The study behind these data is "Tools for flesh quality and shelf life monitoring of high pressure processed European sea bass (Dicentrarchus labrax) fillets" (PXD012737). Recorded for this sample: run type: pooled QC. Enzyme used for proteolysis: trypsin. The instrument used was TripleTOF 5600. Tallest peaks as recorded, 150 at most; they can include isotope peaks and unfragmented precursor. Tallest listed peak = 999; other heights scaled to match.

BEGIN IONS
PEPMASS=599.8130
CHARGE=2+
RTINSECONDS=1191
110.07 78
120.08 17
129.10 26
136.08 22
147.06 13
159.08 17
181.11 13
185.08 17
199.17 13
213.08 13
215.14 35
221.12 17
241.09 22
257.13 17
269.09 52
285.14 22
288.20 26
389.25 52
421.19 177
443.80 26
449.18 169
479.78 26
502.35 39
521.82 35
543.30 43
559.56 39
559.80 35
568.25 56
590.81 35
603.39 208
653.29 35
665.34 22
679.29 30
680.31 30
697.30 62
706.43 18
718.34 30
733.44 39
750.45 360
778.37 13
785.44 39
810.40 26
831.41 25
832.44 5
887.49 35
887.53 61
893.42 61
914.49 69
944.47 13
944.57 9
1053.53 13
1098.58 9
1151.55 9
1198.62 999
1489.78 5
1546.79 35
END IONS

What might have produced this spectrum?
1) [-17.0265]-QEAHFTLTIR [near certain]

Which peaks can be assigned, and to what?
{"1198.62": "p", "750.45": "y(6)", "603.39": "y(5)", "421.19": "a(4)", "449.18": "b(4)", "110.07": "immonium H", "697.30": "b(6)", "887.53": "y(7)", "893.42": "b(8)-H2O", "389.25": "y(3)", "502.35": "y(4)", "590.81": "p-H2O++", "679.29": "b(6)-H2O", "479.78": "y(8)++", "810.40": "b(7)", "288.20": "y(2)", "241.09": "b(2)", "120.08": "immonium F"}

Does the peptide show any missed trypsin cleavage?
Missed cleavages: none.